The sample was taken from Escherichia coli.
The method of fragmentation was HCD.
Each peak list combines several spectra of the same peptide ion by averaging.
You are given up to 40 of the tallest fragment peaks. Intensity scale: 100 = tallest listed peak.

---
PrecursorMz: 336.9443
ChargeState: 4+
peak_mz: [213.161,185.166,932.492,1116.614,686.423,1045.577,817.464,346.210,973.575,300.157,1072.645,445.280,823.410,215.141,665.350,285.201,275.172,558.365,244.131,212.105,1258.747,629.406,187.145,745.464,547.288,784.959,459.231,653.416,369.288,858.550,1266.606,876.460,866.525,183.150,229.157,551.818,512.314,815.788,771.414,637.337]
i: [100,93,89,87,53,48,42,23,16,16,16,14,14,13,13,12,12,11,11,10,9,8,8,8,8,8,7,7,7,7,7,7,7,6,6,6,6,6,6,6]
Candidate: VLALDM(ox)GALVAGAK
Confidence in the match: very high
Other possibilities: n/a
Elemental formula: C59H105N15O18S
Intensity explained: 40%
Backbone bonds with an ion: 8 of 13
Source protein: Chaperone protein ClpB (clpB, P63284)
Order taken from the database: V1-L2, A3-D5, G12-K14
Ion assignments: 213.161: b2+, 185.166: a2+, 686.423: y8+, 346.210: y4+, 300.157: int. ALD, 445.280: y5+, 275.172: y3+, 558.365: y6+, 629.406: y7+, 512.314: b5+